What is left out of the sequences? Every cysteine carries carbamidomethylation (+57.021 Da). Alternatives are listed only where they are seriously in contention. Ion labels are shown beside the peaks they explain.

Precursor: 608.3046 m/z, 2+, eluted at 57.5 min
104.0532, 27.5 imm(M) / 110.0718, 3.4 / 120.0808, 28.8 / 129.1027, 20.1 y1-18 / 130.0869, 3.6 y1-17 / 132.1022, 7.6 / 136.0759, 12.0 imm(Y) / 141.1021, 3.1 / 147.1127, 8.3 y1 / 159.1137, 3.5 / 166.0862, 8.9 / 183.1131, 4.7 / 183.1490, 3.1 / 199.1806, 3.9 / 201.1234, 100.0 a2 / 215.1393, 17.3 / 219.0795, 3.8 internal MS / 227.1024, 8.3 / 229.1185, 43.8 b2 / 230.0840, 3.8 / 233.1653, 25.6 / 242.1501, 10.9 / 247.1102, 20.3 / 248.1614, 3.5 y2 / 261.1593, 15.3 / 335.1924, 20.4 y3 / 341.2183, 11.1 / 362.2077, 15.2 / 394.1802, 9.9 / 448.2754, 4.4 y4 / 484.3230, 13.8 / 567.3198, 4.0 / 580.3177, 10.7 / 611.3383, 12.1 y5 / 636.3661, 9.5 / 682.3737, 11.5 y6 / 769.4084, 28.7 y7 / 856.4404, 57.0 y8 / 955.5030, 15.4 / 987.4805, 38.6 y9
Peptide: DLMSSAYLSTK
Chance of being right: 0.99
Molecular formula: C52H86N12O19S
Precursor mass error: +7.7 ppm
Protein match: Perilipin-2 (PLIN2, Q99541)
Position in protein: 27-37
Species: Homo sapiens

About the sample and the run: The sample material stems from Homo sapiens. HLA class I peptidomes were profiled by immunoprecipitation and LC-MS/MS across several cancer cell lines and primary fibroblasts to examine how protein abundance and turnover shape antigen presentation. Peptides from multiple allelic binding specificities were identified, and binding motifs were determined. Conditions of this sample: strain: SUP-B15; material: cells; extract: HLA class I bound peptides (immunoprecipitation); method: Q Exactive. The data were collected using HCD fragmentation.